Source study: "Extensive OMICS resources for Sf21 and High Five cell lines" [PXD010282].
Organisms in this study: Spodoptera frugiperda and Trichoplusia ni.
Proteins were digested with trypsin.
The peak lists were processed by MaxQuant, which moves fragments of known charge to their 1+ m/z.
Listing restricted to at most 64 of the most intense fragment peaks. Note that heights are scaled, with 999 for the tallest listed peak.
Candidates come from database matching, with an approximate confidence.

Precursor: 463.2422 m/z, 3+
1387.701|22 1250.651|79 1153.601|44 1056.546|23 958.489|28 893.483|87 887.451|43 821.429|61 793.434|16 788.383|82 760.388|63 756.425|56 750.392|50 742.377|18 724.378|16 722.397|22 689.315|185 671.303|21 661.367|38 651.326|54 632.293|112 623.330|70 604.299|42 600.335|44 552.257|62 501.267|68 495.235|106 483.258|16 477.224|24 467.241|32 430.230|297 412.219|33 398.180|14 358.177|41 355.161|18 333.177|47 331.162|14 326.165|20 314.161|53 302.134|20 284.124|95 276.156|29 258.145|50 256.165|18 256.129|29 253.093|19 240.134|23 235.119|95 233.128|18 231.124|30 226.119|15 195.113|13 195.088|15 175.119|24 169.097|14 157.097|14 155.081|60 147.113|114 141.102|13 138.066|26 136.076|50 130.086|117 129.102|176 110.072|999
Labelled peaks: 110.072 is H immonium, 129.102 is y(1)-H2O, 130.086 is y(1)-NH3, 136.076 is Y immonium, 141.102 is internal AP-CO, 147.113 is y(1), 155.081 is internal PG, 157.097 is internal GV, 169.097 is internal AP, 195.088 is internal HG, 195.113 is internal PP, 226.119 is internal APG, 235.119 is b(2), 256.165 is internal GVV, 258.145 is y(2)-H2O, 276.156 is y(2), 284.124 is internal PGE, 314.161 is b(3)-H2O, 333.177 is y(3), 355.161 is internal APGE, 358.177 is internal PPY, 398.180 is internal PYH, 412.219 is y(4)-H2O, 430.230 is y(4), 467.241 is a(4), 477.224 is b(4)-H2O, 483.258 is y(5)-H2O, 495.235 is b(4), 501.267 is y(5), 552.257 is internal PPYHG, 600.335 is y(6), 604.299 is a(5), 632.293 is b(5), 651.326 is internal PPYHGV, 671.303 is b(6)-H2O, 689.315 is b(6), 756.425 is y(8), 760.388 is a(7), 788.383 is b(7), 887.451 is b(8), 893.483 is y(9), 958.489 is b(9), 1056.546 is y(10), 1153.601 is y(11), 1250.651 is y(12)
Best match: HPPYHGVVAPGEK (firm, 99%)
Mods: none
Monoisotopic mass: 1386.7044 Da
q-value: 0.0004
Residues whose order the peaks leave open: none